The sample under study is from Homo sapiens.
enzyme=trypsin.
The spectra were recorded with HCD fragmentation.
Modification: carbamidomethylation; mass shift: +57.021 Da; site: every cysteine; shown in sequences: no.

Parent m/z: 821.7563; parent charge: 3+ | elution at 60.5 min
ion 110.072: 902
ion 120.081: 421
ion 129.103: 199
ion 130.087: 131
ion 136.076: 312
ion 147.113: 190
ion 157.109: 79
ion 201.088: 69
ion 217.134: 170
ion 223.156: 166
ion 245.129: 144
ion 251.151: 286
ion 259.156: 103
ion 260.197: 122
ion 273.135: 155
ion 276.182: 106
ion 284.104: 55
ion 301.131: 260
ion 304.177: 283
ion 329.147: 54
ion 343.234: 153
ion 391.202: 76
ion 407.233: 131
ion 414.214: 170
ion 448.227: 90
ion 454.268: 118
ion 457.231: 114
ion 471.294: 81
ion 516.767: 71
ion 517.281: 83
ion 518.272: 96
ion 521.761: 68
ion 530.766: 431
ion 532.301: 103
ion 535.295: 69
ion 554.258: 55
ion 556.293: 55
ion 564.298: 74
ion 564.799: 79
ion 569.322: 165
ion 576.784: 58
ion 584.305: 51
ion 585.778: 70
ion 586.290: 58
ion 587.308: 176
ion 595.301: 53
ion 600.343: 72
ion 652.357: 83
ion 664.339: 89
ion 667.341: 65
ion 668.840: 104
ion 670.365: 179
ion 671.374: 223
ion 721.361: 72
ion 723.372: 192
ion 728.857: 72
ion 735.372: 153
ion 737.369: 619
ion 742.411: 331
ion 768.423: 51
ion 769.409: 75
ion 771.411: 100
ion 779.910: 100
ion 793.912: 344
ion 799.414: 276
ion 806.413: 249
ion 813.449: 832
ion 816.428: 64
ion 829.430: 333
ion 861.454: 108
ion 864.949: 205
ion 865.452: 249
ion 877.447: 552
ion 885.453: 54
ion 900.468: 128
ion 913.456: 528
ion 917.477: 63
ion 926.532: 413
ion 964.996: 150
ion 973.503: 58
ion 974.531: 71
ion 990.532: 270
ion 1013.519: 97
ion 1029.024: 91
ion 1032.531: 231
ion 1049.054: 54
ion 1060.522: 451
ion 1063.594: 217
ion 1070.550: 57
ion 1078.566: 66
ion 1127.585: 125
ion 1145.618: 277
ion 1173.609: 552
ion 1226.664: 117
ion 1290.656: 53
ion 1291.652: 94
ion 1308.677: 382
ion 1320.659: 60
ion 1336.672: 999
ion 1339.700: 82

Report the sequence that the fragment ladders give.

The neutral mass is 2462.247 Da for the 3+ precursor at m/z 821.7563.

y ladder (C-terminus first), start = water + proton (19.018):
y1 147.113: +128.095 = K
y2 260.197: +113.084 = L/I
y3 407.233: +147.036 = M(+15.99)
y4 535.295: +128.062 = Q
y5 664.339: +129.044 = E
y6 735.372: +71.033 = A
y7 806.413: +71.041 = A
y8 877.447: +71.034 = A
y9 990.532: +113.085 = L/I
y10 1127.585: +137.053 = H
y11 1290.656: +163.071 = Y
Delta mass, final y ion to intact peptide (MH+): 1172.60 = an unresolved gap

We read the b series from the N-terminus, starting from a proton (1.007):
b2 304.177: +303.170 = maybe F + R; order not shown
b ion 569.322: +265.145 = maybe H + K; order not shown
b ion 670.365: +101.043 = T
b ion 799.414: +129.049 = E
b ion 913.456: +114.042 = N
b ion 1060.522: +147.066 = F
b ion 1173.609: +113.087 = L/I
b ion 1336.672: +163.063 = Y

These steps get as far as {303.170}{265.145}TENFLYHLAAAEQM[Oxidation]LK, leaving the gaps open. Read L as L or I.

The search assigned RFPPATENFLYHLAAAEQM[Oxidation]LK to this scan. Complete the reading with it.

The gap of 303.170 is RF, calculated 303.170.
The gap of 265.145 is PPA, calculated 265.143.
Calculated mass 2462.242 Da; observed 2462.247 Da.

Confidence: 99%
Labelled peaks: 110.072 (Imm-H) | 120.081 (Imm-F) | 129.103 (y1-H2O+) | 130.087 (y1-NH3+) | 136.076 (Imm-Y) | 147.113 (y1+) | 201.088 (int. AE) | 217.134 (int. FP-CO) | 223.156 (int. HL-CO) | 245.129 (int. FP) | 251.151 (int. HL) | 260.197 (y2+) | 273.135 (int. YH-CO) | 276.182 (a2+) | 301.131 (int. YH) | 304.177 (b2+) | 329.147 (int. AEQ) | 343.234 (y3-CH4SO+) | 391.202 (b7-H2O++) | 407.233 (y3+) | 414.214 (int. LYH) | 448.227 (b8-H2O++) | 457.231 (b8++) | 471.294 (y4-CH4SO+) | 517.281 (y4-H2O+) | 521.761 (b9-H2O++) | 530.766 (b9++) | 532.301 (y10-CH4SO++) | 535.295 (y4+) | 564.298 (y10++) | 564.799 (y10++ isotope) | 569.322 (b5+) | 587.308 (b10++) | 652.357 (b6-H2O+) | 664.339 (y5+) | 668.840 (b11++) | 670.365 (b6+) | 671.374 (y6-CH4SO+) | 728.857 (b12-NH3++) | 735.372 (y6+) | 737.369 (b12++) | 742.411 (y7-CH4SO+) | 793.912 (b13++) | 799.414 (b7+) | 806.413 (y7+) | 813.449 (y8-CH4SO+) | 829.430 (b14++) | 864.949 (b15++) | 865.452 (b15++ isotope) | 877.447 (y8+) | 900.468 (b16++) | 913.456 (b8+) | 926.532 (y9-CH4SO+) | 964.996 (b17++) | 973.503 (y9-NH3+) | 990.532 (y9+) | 1029.024 (b18++) | 1032.531 (a9+) | 1060.522 (b9+) | 1063.594 (y10-CH4SO+) | 1127.585 (y10+) | 1145.618 (a10+) | 1173.609 (b10+) | 1226.664 (y11-CH4SO+) | 1290.656 (y11+) | 1308.677 (a11+) | 1336.672 (b11+)